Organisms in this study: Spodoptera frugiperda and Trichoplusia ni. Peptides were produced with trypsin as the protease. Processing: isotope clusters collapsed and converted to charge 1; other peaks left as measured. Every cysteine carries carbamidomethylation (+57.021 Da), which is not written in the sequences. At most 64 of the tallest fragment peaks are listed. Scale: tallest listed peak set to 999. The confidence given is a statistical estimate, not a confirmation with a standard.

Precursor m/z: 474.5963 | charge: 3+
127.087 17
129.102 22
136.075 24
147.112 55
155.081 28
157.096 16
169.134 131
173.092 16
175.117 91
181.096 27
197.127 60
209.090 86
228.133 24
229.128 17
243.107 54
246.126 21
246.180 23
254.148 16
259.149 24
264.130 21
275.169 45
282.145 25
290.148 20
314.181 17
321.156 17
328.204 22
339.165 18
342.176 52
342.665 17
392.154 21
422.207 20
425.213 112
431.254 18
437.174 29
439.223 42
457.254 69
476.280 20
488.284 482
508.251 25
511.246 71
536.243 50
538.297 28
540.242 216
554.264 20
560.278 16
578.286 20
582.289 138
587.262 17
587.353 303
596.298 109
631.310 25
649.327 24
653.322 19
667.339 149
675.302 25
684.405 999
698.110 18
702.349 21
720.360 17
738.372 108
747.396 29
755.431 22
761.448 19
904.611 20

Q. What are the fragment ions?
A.
mz,ion
684.405,y7
488.284,y5
587.353,y6
667.339,b8
169.134,internal PV-CO
596.298,b7
738.372,b9
511.246,internal PPSTGA
197.127,internal PV
147.112,y1
243.107,internal GGQ
342.176,internal VGGQ
538.297,internal PVGGQV
155.081,internal GP
282.145,internal PPS
228.133,internal QV
649.327,b8-H2O
246.180,y2
755.431,y8
129.102,a2
578.286,b7-H2O
431.254,y4
339.165,internal GPPS
127.087,internal GP-CO
720.360,b9-H2O
254.148,b3
157.096,b2

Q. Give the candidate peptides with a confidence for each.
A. VGPPSTGAAPVGGQVK
Probability correct: 0.99

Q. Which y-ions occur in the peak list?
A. y1, y2, y4, y5, y6, y7 and y8.

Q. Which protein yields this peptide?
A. Ras-related protein ORAB-1 (LOC118275389, A0A9R0EPK8, Spodoptera frugiperda), residues 173 to 188 (other genes whose proteins hold it: 1).